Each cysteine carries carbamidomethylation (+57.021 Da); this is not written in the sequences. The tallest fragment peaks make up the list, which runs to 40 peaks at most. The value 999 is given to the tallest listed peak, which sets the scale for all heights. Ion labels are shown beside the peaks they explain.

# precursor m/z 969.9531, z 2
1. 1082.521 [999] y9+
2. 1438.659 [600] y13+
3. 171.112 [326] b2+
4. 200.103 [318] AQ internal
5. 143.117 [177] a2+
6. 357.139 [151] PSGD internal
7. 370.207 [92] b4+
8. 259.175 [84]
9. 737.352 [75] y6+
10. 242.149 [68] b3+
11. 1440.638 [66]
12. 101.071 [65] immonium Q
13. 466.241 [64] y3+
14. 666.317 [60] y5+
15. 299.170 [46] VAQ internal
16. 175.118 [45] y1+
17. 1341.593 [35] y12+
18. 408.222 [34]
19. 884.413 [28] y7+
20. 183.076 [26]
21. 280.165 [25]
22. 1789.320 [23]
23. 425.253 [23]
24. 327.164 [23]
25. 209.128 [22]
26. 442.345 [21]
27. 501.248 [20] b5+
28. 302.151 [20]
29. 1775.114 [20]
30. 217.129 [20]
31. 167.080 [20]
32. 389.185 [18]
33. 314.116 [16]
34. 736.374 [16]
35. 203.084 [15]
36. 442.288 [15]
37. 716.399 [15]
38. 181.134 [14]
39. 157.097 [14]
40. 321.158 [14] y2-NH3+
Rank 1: AVAQMPSGDPTFAAEQYR (0.99)
PTMs: none | Chemical formula: C84H127N23O28S | Theoretical neutral mass: 1937.8942 Da | Error: -1.3 ppm | Matched intensity: 85% | Protein match: Uncharacterized protein (HMPREF9195_01049, A0AA87TF90) | Position in protein: 243-260

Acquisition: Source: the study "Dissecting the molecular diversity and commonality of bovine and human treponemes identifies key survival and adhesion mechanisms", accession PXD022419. The sample: material: cell pellet. The proteins underwent trypsin digestion. The spectra were recorded on Q Exactive.